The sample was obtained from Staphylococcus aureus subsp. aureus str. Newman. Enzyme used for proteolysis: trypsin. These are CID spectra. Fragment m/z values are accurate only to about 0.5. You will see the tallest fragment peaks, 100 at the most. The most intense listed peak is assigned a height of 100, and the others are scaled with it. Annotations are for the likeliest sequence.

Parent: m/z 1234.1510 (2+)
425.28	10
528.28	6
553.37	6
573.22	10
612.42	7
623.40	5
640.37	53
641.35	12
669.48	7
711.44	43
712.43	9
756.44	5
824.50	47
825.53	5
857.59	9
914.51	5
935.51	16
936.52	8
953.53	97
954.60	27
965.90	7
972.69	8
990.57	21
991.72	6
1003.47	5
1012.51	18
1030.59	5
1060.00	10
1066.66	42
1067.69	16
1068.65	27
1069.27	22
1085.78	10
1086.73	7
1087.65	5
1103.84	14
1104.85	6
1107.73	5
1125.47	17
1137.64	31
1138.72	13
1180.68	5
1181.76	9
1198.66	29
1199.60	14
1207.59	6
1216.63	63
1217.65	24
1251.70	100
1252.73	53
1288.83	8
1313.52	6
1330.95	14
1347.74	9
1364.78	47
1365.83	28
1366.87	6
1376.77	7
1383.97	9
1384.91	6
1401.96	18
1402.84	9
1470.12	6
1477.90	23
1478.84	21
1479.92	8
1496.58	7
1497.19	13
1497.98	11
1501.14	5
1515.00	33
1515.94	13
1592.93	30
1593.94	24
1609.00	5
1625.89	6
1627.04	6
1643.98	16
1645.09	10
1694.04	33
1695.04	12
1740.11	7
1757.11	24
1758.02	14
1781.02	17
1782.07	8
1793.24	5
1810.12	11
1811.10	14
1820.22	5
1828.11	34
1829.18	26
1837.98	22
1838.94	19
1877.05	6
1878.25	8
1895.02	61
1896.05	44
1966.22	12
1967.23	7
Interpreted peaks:
y3+ +YDK: 425.28
y4+ +Q: 553.37
y5+ +S: 640.37
y6+ +A: 711.44
y7+ +L: 824.50
y8+ +E: 953.53
y9+ +I: 1066.66
y10+ +A: 1137.64
y11+ +N: 1251.70
y12+ +I: 1364.78
y13+ +L: 1477.90
y14+ +D: 1592.93
y15+ +T: 1694.04
y16+ +S: 1781.02
y17+ +G: 1837.98
y18+ +G: 1895.02
y21++ +LGA: 1068.65
y22++ +L: 1125.47
b11+: 990.57
b13+ +LI: 1216.63
b15+ +NA: 1401.96
b16+ +I: 1515.00
b17+ +E: 1643.98
b18+ +L: 1757.11
b19+ +A: 1828.11
y5-NH3+: 623.40
y8-H2O+: 935.51
y12-NH3+: 1347.74
y18-H2O+: 1877.05
b7-H2O+: 612.42
b8-H2O+: 669.48
b9-H2O+: 756.44
b10-H2O+: 857.59
b11-H2O+: 972.69
b17-H2O+: 1625.89
b18-NH3+: 1740.11
b19-H2O+: 1810.12
b19-NH3+: 1811.10
y23++ or b13-H2O+: 1198.66
y5+ M+1: 641.35
y6+ M+1: 712.43
y7+ M+1: 825.53
y8+ M+1: 954.60
b11+ M+1: 991.72
y9+ M+1: 1067.69
y10+ M+1: 1138.72
b13+ M+1: 1217.65
y11+ M+1: 1252.73
y12+ M+1: 1365.83
b15+ M+1: 1402.84
y13+ M+1: 1478.84
b16+ M+1: 1515.94
y14+ M+1: 1593.94
b17+ M+1: 1645.09
y15+ M+1: 1695.04
b18+ M+1: 1758.02
y16+ M+1: 1782.07
b19+ M+1: 1829.18
y17+ M+1: 1838.94
y18+ M+1: 1896.05
Best hit: AFLLGAGGSTDLINAIELASQYDK
Posterior probability: 90%
Chemical formula: C110H175N27O37
Theoretical neutral mass: 2466.2642 Da
Error: +9.4 ppm
Explained intensity: 81%
Bond coverage: 18 of 23
Protein: Protein DltD (dltD, A0A0H3K6Z5)
Residues: 93-116
Precursor neutral mass: 2466.287 Da